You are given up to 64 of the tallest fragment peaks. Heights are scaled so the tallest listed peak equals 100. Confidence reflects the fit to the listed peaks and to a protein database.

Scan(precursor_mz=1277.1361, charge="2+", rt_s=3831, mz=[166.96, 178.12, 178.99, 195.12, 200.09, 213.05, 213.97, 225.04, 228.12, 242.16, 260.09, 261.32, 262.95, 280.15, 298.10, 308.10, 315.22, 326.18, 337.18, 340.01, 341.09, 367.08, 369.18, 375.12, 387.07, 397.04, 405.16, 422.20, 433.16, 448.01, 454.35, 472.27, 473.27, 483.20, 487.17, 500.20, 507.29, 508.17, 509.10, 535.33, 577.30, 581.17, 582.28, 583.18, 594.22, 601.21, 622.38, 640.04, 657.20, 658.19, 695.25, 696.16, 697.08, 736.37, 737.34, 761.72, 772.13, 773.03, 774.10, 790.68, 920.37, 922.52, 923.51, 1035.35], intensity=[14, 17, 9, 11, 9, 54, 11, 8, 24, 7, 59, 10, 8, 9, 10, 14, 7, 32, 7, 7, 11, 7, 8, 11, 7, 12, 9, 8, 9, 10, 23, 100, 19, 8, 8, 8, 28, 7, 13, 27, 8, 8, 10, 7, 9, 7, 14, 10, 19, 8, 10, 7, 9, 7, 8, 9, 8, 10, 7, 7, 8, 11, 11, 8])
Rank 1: LNIGHSN(deam)ANITGEQALFDGQPDLK
ID confidence: 0.60
Alternatives: LNIGHSNAN(deam)ITGEQALFDGQPDLK - 0.35
Too few site-determining ions to place the modification firmly.
Labelled peaks under the best match: 260.09 [y2+ +LK], 375.12 [y3+ +D], 472.27 [y4+ +P], 657.20 [y6+ +GQ], 228.12 [b2+ +LN], 341.09 [b3+ +I], 535.33 [b5+ +GH], 622.38 [b6+ +S], 737.34 [b7+ +N(deam)], 922.52 [b9+ +AN], 1035.35 [b10+ +I], 242.16 [y2-H2O+], 454.35 [y4-H2O+], 582.28 [y5-H2O+], 200.09 [a2+], 507.29 [a5+], 594.22 [a6+], 473.27 [y4+ isotope], 658.19 [y6+ isotope]

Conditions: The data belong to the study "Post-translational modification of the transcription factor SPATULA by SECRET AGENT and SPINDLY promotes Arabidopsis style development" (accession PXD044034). The sample originates from Arabidopsis thaliana. Conditions of this sample: material: inflorescence. Digestion protease: trypsin. These are HCD spectra acquired on Orbitrap Fusion. Fragment m/z values are accurate only to about 0.5.